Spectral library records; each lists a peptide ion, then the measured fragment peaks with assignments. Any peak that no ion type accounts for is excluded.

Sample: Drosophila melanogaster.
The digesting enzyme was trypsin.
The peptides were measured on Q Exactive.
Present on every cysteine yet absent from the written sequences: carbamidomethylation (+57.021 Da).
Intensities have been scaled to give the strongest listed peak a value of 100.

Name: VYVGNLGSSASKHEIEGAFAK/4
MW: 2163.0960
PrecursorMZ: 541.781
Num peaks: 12
218.150 12 y2
235.144 100 a2
263.139 37 b2
271.140 28 internal VGN
365.218 12 y3
622.318 13 y6
687.855 14 y13++
731.371 20 y14++
759.881 57 y15++
816.423 18 y16++
901.955 22 y18++
1001.507 17 y9
Assignment confidence: confident, 99%

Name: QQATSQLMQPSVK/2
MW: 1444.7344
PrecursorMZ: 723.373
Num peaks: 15
129.102 100 y1-H2O
130.086 34 y1-NH3
147.113 48 y1
240.097 39 b2-NH3
246.181 44 y2
257.122 15 b2
412.179 18 b4-NH3
430.267 69 y4
689.355 24 y6
714.365 43 p-H2O++
802.448 25 y7
998.465 19 b9-H2O
1017.537 23 y9
1118.579 22 y10
1189.612 32 y11
Assignment confidence: confident, 99%

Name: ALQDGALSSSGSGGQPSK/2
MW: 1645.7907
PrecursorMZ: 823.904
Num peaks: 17
157.134 28 a2
185.128 20 b2
234.144 21 y2
244.092 36 internal QD
313.186 16 b3
331.198 65 y3
428.212 27 b4
516.276 20 y5
556.275 17 b6
573.305 19 y6
717.353 16 y8
804.380 18 y9
891.406 32 y10
978.445 100 y11
1091.536 48 y12
1219.580 22 y14
1334.618 42 y15
Assignment confidence: confident, 99%